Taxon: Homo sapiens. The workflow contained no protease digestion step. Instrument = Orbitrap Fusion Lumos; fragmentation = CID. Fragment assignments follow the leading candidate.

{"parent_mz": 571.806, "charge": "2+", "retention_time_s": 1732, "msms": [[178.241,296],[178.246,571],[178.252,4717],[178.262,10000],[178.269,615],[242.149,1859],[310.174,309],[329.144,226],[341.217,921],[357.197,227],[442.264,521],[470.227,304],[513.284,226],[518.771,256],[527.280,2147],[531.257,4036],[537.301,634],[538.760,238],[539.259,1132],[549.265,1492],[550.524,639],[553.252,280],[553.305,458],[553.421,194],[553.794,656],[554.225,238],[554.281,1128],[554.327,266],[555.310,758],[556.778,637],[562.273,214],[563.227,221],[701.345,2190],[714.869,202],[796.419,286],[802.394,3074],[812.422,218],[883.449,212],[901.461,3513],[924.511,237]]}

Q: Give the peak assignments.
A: [(701.345, "y6"), (802.394, "y7 +T"), (901.461, "y8 +V"), (242.149, "b2 +IQ"), (341.217, "b3 +V"), (442.264, "b4 +T"), (796.419, "b7 +PQE"), (924.511, "b8 +K"), (527.280, "b9++ +E"), (883.449, "y8-H2O"), (518.771, "b9-NH3++")]

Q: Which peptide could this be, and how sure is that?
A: IQVTPQEKEA (prob. 99%)

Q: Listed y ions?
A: y6, y7 and y8.

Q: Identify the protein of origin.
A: UV excision repair protein RAD23 homolog A (RAD23A, P54725), residues 314 to 323; number of other genes with the same peptide: 1.